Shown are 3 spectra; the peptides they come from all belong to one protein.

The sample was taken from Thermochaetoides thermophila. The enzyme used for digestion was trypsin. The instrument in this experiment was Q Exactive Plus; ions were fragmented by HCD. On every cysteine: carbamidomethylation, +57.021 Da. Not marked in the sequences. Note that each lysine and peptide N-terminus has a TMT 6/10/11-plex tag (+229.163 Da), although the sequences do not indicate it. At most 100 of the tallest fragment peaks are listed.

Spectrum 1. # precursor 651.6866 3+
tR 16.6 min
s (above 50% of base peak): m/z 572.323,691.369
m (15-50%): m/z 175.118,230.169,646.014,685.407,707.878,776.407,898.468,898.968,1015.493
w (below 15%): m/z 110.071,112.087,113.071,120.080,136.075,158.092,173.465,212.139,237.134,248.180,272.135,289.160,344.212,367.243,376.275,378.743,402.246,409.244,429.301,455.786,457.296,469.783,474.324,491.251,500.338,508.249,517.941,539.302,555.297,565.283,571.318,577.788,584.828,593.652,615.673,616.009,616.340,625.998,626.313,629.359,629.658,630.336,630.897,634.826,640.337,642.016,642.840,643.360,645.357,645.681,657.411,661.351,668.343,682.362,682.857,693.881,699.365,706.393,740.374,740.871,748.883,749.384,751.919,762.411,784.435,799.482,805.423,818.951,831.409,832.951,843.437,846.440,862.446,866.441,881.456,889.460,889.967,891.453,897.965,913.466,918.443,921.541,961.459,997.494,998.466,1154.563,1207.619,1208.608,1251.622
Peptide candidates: {"NLDIPRPSYEHLNR": "99%"}
Annotation: 175.118 = y1, 289.160 = y2, 402.246 = y3, 539.302 = y4, 668.343 = y5, 831.409 = y6, 918.443 = y7, 1015.493 = y8, 508.249 = y8²⁺, 634.826 = y10²⁺, 691.369 = y11²⁺, 748.883 = y12²⁺, 805.423 = y13²⁺, 344.212 = b1, 457.296 = b2, 572.323 = b3, 685.407 = b4, 469.783 = b6²⁺, 643.360 = b9²⁺, 707.878 = b10²⁺, 776.407 = b11²⁺, 832.951 = b12²⁺, 889.967 = b13²⁺, 158.092 = y1-NH3, 272.135 = y2-NH3, 998.466 = y8-NH3, 1154.563 = y9-NH3, 577.788 = y9-NH3²⁺, 1251.622 = y10-NH3, 626.313 = y10-NH3²⁺, 682.362 = y11-H2O²⁺, 682.857 = y11-NH3²⁺, 740.374 = y12-NH3²⁺, 555.297 = b3-NH3, 921.541 = b6-NH3, 699.365 = b10-NH3²⁺, 881.456 = b13-NH3²⁺, 429.301 = a2, 657.411 = a4, 645.681 = p-H2O³⁺, 646.014 = p-NH3³⁺, 367.243 = IPR internal, 110.071 = immonium H, 112.087 = immonium R-NH3, 136.075 = immonium Y, 230.169 = whole tag, 740.871 = y12-NH3²⁺+i, 749.384 = y12²⁺+i

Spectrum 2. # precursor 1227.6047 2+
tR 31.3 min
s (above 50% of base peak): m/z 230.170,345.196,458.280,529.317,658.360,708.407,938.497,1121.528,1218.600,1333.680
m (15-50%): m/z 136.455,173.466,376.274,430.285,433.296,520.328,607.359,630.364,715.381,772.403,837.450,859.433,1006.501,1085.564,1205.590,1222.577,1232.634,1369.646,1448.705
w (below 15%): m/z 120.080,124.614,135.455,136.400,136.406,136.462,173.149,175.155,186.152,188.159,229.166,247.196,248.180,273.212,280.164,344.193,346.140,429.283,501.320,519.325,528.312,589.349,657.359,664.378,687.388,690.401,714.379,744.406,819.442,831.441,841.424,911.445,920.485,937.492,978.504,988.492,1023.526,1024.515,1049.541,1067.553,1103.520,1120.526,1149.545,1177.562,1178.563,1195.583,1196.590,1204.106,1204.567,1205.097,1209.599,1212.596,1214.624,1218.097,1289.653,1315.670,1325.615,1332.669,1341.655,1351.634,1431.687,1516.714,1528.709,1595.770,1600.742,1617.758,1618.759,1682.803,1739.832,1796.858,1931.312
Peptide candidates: {"DIAEGGSFDTFFTETSSGK": "99%"}
Annotation: 376.274 = y1, 433.296 = y2, 520.328 = y3, 607.359 = y4, 708.407 = y5, 837.450 = y6, 938.497 = y7, 1085.564 = y8, 1232.634 = y9, 1333.680 = y10, 1448.705 = y11, 1595.770 = y12, 1682.803 = y13, 1739.832 = y14, 1796.858 = y15, 345.196 = b1, 458.280 = b2, 529.317 = b3, 658.360 = b4, 715.381 = b5, 772.403 = b6, 859.433 = b7, 1006.501 = b8, 1121.528 = b9, 1222.577 = b10, 1369.646 = b11, 1516.714 = b12, 1617.758 = b13, 589.349 = y4-H2O, 690.401 = y5-H2O, 819.442 = y6-H2O, 920.485 = y7-H2O, 1067.553 = y8-H2O, 1214.624 = y9-H2O, 1315.670 = y10-H2O, 1431.687 = y11-NH3, 841.424 = b7-H2O, 988.492 = b8-H2O, 1103.520 = b9-H2O, 1204.567 = b10-H2O, 1351.634 = b11-H2O, 430.285 = a2, 501.320 = a3, 630.364 = a4, 687.388 = a5, 744.406 = a6, 831.441 = a7, 978.504 = a8, 1341.655 = a11, 1218.600 = p-H2O²⁺, 120.080 = immonium F, 230.170 = whole tag, 1618.759 = b13+i

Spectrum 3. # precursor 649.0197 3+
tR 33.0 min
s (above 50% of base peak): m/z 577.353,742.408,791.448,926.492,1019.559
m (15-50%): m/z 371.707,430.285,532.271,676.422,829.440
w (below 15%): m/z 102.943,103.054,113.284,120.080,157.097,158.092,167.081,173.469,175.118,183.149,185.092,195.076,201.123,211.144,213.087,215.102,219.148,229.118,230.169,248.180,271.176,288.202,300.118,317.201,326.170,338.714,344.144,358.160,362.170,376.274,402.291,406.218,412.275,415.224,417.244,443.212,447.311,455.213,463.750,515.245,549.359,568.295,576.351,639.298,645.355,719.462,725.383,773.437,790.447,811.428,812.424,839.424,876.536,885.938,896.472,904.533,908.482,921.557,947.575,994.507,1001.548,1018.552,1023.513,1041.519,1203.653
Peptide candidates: {"SLFVDLDPSPIDEIR": "99%"}
Annotation: 175.118 = y1, 288.202 = y2, 417.244 = y3, 532.271 = y4, 645.355 = y5, 742.408 = y6, 371.707 = y6²⁺, 829.440 = y7, 415.224 = y7²⁺, 926.492 = y8, 463.750 = y8²⁺, 1041.519 = y9, 317.201 = b1, 430.285 = b2, 577.353 = b3, 676.422 = b4, 791.448 = b5, 904.533 = b6, 1019.559 = b7, 1203.653 = b9, 158.092 = y1-NH3, 271.176 = y2-NH3, 515.245 = y4-NH3, 725.383 = y6-NH3, 811.428 = y7-H2O, 406.218 = y7-H2O²⁺, 908.482 = y8-H2O, 1023.513 = y9-H2O, 412.275 = b2-H2O, 773.437 = b5-H2O, 1001.548 = b7-H2O, 402.291 = a2, 549.359 = a3, 876.536 = a6, 157.097 = PS-CO internal, 167.081 = PS-H2O internal, 183.149 = PI-CO internal, 185.092 = PS internal, 201.123 = DL-CO internal, 211.144 = PI internal, 213.087 = DP internal, 215.102 = VD internal, 229.118 = DL internal, 300.118 = DPS internal, 326.170 = LDP internal, 344.144 = DLD internal, 358.160 = IDE internal, 362.170 = FVD internal, 443.212 = VDLD internal, 455.213 = PIDE internal, 568.295 = PIDEI internal, 639.298 = PSPIDE internal, 120.080 = immonium F, 230.169 = whole tag

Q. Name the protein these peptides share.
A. Tubulin alpha chain (CTHT_0073290, G0SHT4, Chaetomium thermophilum).

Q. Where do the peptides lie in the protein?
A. DIAEGGSFDTFFTETSSGK (43-61), SLFVDLDPSPIDEIR (66-80), NLDIPRPSYEHLNR (217-230).

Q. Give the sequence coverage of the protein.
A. 11% of the sequence (48 out of 454 residues).